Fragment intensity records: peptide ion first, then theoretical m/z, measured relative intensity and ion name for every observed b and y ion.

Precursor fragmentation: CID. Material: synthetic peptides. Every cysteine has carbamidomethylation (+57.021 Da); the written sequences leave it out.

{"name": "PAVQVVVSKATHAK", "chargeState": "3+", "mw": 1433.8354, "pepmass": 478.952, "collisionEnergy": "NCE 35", "moz": [633.880, 421.248, 470.782, 669.399, 396.224, 584.346, 594.361, 456.257, 495.293, 527.294, 169.097, 520.317, 655.389, 742.421, 371.714, 644.872, 609.354, 841.489, 693.429, 268.166, 328.198, 355.209, 454.782, 218.150, 228.632, 490.300, 780.461, 147.113, 540.824, 940.557, 1039.626], "y": [10000, 6201, 5601, 5601, 2700, 2000, 1899, 1700, 1500, 1500, 1300, 1300, 1000, 900, 800, 800, 700, 700, 600, 500, 500, 400, 400, 300, 300, 300, 300, 200, 200, 200, 100], "annotation": ["y12 2+", "y8 2+", "y9 2+", "y13 2+", "b4", "y11 2+", "b6", "y4", "b5", "y5", "b2", "y10 2+", "y6", "y7", "y7 2+", "b13 2+", "b12 2+", "y8", "b7", "b3", "y6 2+", "y3", "b9 2+", "y2", "y4 2+", "b10 2+", "b8", "y1", "b11 2+", "y9", "y10"]}

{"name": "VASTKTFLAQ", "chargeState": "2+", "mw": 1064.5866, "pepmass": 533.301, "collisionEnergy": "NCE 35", "moz": [919.525, 895.488, 848.488, 707.409, 218.114, 171.113, 448.248, 735.404, 579.314, 808.456, 331.198, 483.766, 487.287, 359.193, 460.266, 478.266, 588.335, 966.525, 258.145], "y": [10000, 6665, 5400, 2644, 2413, 1149, 1149, 1149, 920, 920, 690, 690, 690, 575, 575, 575, 460, 460, 345], "annotation": ["b9", "y8", "b8", "y6", "y2", "b2", "y8 2+", "b7", "y5", "y7", "y3", "y9 2+", "b5", "b4", "b9 2+", "y4", "b6", "y9", "b3"]}

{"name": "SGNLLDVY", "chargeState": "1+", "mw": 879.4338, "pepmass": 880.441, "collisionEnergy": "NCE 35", "moz": [699.367, 600.299, 485.272, 372.188, 509.261, 622.345], "y": [10000, 1801, 1000, 300, 200, 100], "annotation": ["b7", "b6", "b5", "b4", "y4", "y5"]}

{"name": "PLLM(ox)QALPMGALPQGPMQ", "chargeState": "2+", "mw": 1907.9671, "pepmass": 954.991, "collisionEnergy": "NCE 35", "moz": [1252.679, 657.302, 1126.538, 783.443, 770.387, 1139.595, 898.445, 1011.537, 670.359, 432.191, 1310.660, 880.496, 1477.791, 599.322, 1239.622, 1534.812, 471.264, 560.250, 1029.486, 1068.558, 1438.718, 1585.754, 375.170, 1349.732], "y": [10000, 9399, 6899, 6602, 2700, 2500, 1400, 900, 700, 600, 600, 500, 500, 400, 300, 300, 200, 200, 200, 200, 200, 200, 100, 100], "annotation": ["b12", "y6", "y11", "b7", "y7", "b11", "y9", "b9", "b6", "y4", "y13", "b8", "b14", "b5", "y12", "b15", "b4", "y5", "y10", "b10", "y14", "y15", "y3", "b13"]}

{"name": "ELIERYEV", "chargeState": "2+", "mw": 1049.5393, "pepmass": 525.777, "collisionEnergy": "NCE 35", "moz": [467.237, 695.336, 566.293, 808.420, 243.134, 404.714, 410.192, 933.468, 247.129, 804.425, 356.218, 641.362, 485.261, 461.256, 402.716], "y": [10000, 7559, 4768, 4534, 3489, 3257, 1744, 1744, 930, 814, 698, 581, 465, 233, 116], "annotation": ["b7 2+", "y5", "y4", "y6", "b2", "y6 2+", "y3", "b7", "y2", "b6", "b3", "b5", "b4", "y7 2+", "b6 2+"]}

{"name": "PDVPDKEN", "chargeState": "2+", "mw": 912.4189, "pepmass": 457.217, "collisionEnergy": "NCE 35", "moz": [602.278, 213.087, 312.155, 701.346, 816.373, 391.190, 409.208, 652.330, 505.225, 524.235, 781.373, 262.103, 390.198], "y": [10000, 5698, 5200, 2100, 500, 400, 400, 400, 300, 200, 200, 100, 100], "annotation": ["y5", "b2", "b3", "y6", "y7", "b7 2+", "b4", "b6", "y4", "b5", "b7", "y2", "y3"]}